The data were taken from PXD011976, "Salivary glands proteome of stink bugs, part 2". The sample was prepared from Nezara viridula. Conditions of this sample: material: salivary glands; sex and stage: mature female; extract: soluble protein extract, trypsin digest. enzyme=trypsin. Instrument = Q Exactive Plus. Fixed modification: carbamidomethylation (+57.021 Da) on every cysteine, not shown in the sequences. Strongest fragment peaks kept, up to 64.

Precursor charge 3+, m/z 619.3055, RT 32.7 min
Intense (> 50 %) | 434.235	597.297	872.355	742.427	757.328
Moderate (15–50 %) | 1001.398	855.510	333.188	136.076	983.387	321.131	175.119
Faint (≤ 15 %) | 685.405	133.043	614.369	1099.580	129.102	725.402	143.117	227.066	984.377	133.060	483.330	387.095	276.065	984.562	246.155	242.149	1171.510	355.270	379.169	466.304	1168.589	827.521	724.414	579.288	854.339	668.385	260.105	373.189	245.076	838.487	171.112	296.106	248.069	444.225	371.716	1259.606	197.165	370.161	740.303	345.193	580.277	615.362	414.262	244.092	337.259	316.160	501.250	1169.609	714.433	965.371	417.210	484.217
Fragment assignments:
m/z 175.12: y1
m/z 246.16: y2
m/z 333.19: y3
m/z 434.24: y4
m/z 597.30: y5
m/z 757.33: y6
m/z 379.17: y6^2
m/z 872.36: y7
m/z 1001.40: y8
m/z 1171.51: y10
m/z 355.27: b3
m/z 483.33: b4
m/z 614.37: b5
m/z 685.41: b6
m/z 742.43: b7
m/z 371.72: b7^2
m/z 855.51: b8
m/z 984.56: b9
m/z 1099.58: b10
m/z 1259.61: b11
m/z 316.16: y3-NH3
m/z 417.21: y4-NH3
m/z 579.29: y5-H2O
m/z 580.28: y5-NH3
m/z 740.30: y6-NH3
m/z 370.16: y6-H2O^2
m/z 854.34: y7-H2O
m/z 983.39: y8-H2O
m/z 984.38: y8-NH3
m/z 337.26: b3-H2O
m/z 466.30: b4-NH3
m/z 668.39: b6-NH3
m/z 724.41: b7-H2O
m/z 725.40: b7-NH3
m/z 838.49: b8-NH3
m/z 714.43: a7
m/z 827.52: a8
m/z 143.12: int GI-CO
m/z 171.11: int GI
m/z 227.07: int ED-H2O
m/z 242.15: int LQ
m/z 245.08: int ED
m/z 248.07: int DC-CO
m/z 260.11: int QM
m/z 276.07: int DC
m/z 373.19: int LQM
m/z 444.23: int LQMA
m/z 133.04: immonium C(cam)
m/z 136.08: immonium Y
Candidate peptides:
#1 KLLQMAGIEDCYTSAR	99%
Calculated mass: 1854.8968 Da
Share of listed intensity explained: 90%
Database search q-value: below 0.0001
From protein: Small ribosomal subunit protein uS5 (NEZAVI_LOCUS8992, A0A9P0MK10)
Position in protein: 200-215
Organism: Nezara viridula
Precursor neutral mass: 1854.895 Da
Order taken from the database: K1-L3